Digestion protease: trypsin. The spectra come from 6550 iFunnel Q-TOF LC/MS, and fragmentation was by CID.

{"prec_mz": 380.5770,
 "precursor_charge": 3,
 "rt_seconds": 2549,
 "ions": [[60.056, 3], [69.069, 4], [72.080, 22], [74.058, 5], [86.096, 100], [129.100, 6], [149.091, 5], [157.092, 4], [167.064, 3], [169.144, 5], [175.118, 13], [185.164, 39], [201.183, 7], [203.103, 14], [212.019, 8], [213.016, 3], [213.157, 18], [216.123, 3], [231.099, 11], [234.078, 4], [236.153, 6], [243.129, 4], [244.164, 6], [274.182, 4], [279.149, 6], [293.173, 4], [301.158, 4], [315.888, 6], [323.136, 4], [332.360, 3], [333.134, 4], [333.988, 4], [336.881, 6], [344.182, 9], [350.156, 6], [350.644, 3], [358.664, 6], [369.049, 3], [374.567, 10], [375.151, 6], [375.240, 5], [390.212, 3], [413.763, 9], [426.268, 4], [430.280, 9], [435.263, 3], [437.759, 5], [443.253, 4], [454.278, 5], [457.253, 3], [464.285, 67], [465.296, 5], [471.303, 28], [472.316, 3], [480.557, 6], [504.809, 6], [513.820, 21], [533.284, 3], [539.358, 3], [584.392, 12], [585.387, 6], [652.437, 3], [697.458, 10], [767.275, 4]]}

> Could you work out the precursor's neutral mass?
(m/z − 1.00728) × 3 = 1138.709 Da.

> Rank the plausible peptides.
IVTEILPAKR (confidence 99%)

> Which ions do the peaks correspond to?
m/z 86.096: immonium L/I
m/z 464.285: y8++
m/z 185.164: a2
m/z 471.303: y4
m/z 72.080: immonium V
m/z 513.820: y9++
m/z 213.157: b2
m/z 203.103: internal-TE-CO
m/z 175.118: y1
m/z 584.392: y5
m/z 231.099: internal-TE
m/z 697.458: y6
m/z 374.567: precursor-H2O+++
m/z 413.763: y7++
m/z 344.182: internal-TEI
m/z 504.809: y9-H2O++
m/z 236.153: y4++
m/z 454.278: y4-NH3
m/z 443.253: b4

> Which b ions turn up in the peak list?
b2 and b4.

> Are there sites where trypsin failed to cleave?
1 (after K9).

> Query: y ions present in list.
y1, y4, y5, y6, y7, y8 and y9.